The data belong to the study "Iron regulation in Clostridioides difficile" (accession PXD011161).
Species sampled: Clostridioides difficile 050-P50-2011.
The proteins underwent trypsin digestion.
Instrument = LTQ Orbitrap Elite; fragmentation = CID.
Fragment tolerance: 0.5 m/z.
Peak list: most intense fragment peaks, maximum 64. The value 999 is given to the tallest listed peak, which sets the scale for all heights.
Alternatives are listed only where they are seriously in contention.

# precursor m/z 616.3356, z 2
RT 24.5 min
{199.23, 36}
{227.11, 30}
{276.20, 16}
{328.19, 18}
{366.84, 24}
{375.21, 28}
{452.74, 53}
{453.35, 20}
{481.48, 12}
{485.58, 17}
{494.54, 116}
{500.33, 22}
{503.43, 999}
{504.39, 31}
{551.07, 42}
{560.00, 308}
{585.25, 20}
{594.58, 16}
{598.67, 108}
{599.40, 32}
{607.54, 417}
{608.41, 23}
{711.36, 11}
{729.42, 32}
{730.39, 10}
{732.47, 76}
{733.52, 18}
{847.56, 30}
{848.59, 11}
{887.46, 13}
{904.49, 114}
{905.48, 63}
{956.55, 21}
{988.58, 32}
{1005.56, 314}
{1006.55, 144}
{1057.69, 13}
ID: ILTGDNDKVTR
How sure: 99%
Modifications: none
Mass error: -0.1 ppm
Matched intensity: 90%
Bonds covered: 9 of 10
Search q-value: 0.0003
Residues whose order the peaks leave open: N6-D7
Matched peaks:
503.43	y4
607.54	prec-H2O 2+
1005.56	y9
560.00	y10 2+
1006.55	y9 isotope
494.54	y9-H2O 2+
904.49	y8
732.47	y6
905.48	y8 isotope
452.74	y8 2+
199.23	a2
988.58	y9-NH3
729.42	b7
504.39	y4 isotope
227.11	b2
847.56	y7
375.21	y3
366.84	y6 2+
500.33	b5
956.55	b9
733.52	y6 isotope
276.20	y2
1057.69	b10
711.36	b7-H2O
848.59	y7 isotope
730.39	b7 isotope